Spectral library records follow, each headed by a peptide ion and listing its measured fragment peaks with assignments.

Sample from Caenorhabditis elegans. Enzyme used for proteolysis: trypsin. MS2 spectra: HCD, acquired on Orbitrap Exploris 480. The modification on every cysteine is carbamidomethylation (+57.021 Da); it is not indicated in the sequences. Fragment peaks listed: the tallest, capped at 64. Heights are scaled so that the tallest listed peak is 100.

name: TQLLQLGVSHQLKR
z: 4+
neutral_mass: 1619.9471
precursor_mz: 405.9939
Mz: [120.080, 129.102, 136.075, 143.118, 175.118, 177.101, 195.085, 197.127, 227.177, 230.113, 341.190, 343.198, 374.201, 384.725, 442.303, 456.283, 462.772, 463.268, 470.308, 519.814, 544.360, 575.330, 919.820, 1064.956]
rel_int: [98, 81, 84, 44, 40, 34, 26, 37, 29, 45, 29, 54, 23, 68, 32, 33, 100, 53, 31, 33, 38, 32, 25, 27]
ann: [null, null, null, null, "y1+", null, null, null, null, "b2+", null, "b3+", null, "y6++", null, "b4+", "y8++", null, null, null, "y4+", null, null, null]
Conf.: near certain, 99%

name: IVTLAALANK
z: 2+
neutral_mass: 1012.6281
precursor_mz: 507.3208
Mz: [120.080, 129.101, 130.085, 136.075, 141.065, 147.112, 157.133, 158.092, 173.128, 185.130, 185.164, 186.086, 187.143, 201.122, 211.143, 213.159, 215.137, 226.116, 244.126, 248.159, 256.164, 261.154, 270.180, 286.174, 295.182, 296.195, 297.158, 299.169, 314.206, 315.165, 327.201, 332.191, 339.203, 357.167, 357.216, 361.244, 381.286, 385.242, 409.280, 410.236, 428.249, 441.770, 445.274, 452.282, 470.300, 491.262, 498.313, 516.311, 523.324, 541.337, 587.347, 686.413, 699.399, 700.430, 717.410, 784.452, 799.498, 801.479, 802.670, 811.464, 830.493, 882.541, 900.545, 911.514]
rel_int: [3, 10, 2, 2, 4, 6, 3, 13, 2, 3, 100, 10, 21, 7, 2, 44, 13, 2, 2, 4, 6, 12, 2, 5, 2, 10, 2, 5, 11, 2, 3, 14, 3, 2, 6, 2, 2, 2, 2, 2, 3, 6, 10, 5, 3, 2, 3, 16, 3, 3, 38, 2, 3, 18, 19, 3, 5, 80, 2, 3, 14, 2, 12, 5]
ann: [null, "y1-H2O+", "y1-NH3+", null, null, "y1+", null, "int(AN-CO)", "int(VT-CO)", null, "a2+", "int(AN)", "int(TL-CO)", "int(VT)", null, "b2+", "int(TL)", null, "y2-NH3+", null, "int(LAA)", "y2+", null, "int(TLA)", null, "b3-H2O+", null, "int(LAN)", "b3+", "y3-NH3+", "int(AALA)", "y3+", null, null, null, null, null, "int(VTLA)", "b4-H2O+", null, "y4-NH3+", "y9-H2O++", "y4+", null, null, null, "precursor-H2O++", "y5+", null, null, "y6+", null, null, "y7+", null, "y8-NH3+", null, "y8+", null, null, null, "y9-H2O+", "y9+", null]
Conf.: near certain, 99%

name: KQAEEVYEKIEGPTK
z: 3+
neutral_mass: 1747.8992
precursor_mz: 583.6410
Mz: [120.065, 129.102, 130.086, 131.961, 136.075, 147.112, 175.118, 177.576, 222.122, 239.149, 240.134, 345.211, 386.729, 402.232, 404.066, 509.768, 531.274, 532.783, 572.296, 577.965, 586.278, 644.355, 685.355, 746.878, 747.368, 772.453, 801.891, 802.390, 811.409, 901.496, 1064.565, 1101.635, 1164.665, 1648.736, 1803.569]
rel_int: [12, 100, 10, 8, 36, 26, 14, 7, 8, 10, 16, 12, 11, 28, 9, 12, 24, 12, 11, 28, 14, 22, 25, 22, 11, 24, 10, 19, 12, 25, 25, 9, 9, 10, 9]
ann: [null, "y1-H2O+", "y1-NH3+", null, "Imm-Y", "y1+", null, null, null, "b2-H2O+", "b2-NH3+", "y3+", "y7++", "y4+", null, null, "y5+", "y9++", null, "precursor-NH3+++", "b5+", "y6+", "b6+", "y13++", null, "y7+", "b14++", "y14-NH3++", null, "y8+", "y9+", null, null, null, null]
Conf.: near certain, 99%